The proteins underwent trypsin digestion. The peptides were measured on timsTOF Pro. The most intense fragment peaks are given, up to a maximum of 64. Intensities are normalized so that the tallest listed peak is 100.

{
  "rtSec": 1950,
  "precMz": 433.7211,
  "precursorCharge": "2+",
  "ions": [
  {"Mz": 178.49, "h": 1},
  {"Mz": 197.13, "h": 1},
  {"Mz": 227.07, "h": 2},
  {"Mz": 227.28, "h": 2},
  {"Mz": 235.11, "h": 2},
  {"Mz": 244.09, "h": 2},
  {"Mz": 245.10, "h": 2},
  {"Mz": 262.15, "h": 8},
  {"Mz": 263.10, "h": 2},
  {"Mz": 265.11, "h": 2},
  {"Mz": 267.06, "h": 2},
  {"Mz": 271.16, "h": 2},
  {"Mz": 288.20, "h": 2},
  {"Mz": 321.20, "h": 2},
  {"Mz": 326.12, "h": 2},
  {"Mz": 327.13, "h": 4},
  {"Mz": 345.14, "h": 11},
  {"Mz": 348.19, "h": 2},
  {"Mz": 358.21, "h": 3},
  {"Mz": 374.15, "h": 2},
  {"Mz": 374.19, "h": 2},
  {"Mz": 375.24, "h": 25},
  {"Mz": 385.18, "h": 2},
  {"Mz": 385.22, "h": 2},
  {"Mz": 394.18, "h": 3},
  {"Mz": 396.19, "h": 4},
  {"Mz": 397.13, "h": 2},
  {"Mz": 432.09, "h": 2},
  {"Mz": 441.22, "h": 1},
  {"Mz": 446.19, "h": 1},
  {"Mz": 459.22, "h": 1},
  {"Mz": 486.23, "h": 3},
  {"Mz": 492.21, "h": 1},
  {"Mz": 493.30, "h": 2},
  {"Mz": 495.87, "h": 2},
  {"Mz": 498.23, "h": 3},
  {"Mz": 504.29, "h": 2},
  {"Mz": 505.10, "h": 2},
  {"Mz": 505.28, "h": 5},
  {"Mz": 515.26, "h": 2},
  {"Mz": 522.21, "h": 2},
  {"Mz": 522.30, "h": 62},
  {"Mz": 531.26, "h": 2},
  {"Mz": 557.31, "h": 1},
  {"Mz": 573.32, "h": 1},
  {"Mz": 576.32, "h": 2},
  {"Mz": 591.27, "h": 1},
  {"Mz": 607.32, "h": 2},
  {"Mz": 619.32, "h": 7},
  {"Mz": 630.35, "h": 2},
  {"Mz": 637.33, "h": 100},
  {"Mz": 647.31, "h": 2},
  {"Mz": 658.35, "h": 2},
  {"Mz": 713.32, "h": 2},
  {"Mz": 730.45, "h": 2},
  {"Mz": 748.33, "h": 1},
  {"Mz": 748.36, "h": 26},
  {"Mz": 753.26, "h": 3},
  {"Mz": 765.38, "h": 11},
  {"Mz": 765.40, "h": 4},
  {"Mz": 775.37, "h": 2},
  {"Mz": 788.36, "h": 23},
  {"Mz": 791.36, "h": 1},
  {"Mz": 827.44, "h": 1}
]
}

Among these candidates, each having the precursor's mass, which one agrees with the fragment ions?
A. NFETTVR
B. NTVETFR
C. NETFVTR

Choice C (NETFVTR).

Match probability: 90%
Fragment matches: 522.30 is y_4; 375.24 is y_3; 345.14 is b_3; 505.28 is y_4-17; 327.13 is b_3-18; 358.21 is y_3-17; 504.29 is y_4-18; 227.07 is b_2-17; 348.19 is TFV internal; 244.09 is b_2; 492.21 is b_4; 591.27 is b_5